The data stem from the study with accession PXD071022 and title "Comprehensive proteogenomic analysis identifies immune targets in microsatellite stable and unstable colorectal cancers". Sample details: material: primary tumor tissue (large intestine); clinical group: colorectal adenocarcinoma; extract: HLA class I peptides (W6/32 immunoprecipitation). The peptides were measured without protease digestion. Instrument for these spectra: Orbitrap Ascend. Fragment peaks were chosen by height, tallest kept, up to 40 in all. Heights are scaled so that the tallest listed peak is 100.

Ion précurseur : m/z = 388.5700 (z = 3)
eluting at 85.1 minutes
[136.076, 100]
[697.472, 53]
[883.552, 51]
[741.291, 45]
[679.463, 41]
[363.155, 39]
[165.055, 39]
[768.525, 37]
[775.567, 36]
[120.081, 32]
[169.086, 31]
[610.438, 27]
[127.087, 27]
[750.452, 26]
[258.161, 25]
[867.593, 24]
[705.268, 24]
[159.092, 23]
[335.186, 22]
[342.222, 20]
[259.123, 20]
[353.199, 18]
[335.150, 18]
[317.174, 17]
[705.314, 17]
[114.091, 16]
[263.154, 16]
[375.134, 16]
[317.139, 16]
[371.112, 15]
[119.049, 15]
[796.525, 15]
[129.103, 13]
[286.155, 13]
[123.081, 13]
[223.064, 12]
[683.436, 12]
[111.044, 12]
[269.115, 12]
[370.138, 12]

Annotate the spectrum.
  136.076 imm(Y)
  159.092 imm(W)
  258.161 a2
  269.115 y2
  286.155 b2
  342.222 b5^2
  683.436 b5
  750.452 y6
  768.525 a6
  796.525 b6

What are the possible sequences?
VWKLRIVSY
Probability: 0.99

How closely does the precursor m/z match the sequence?
That is an error of +1.6 ppm, since the calculated m/z is 388.5694.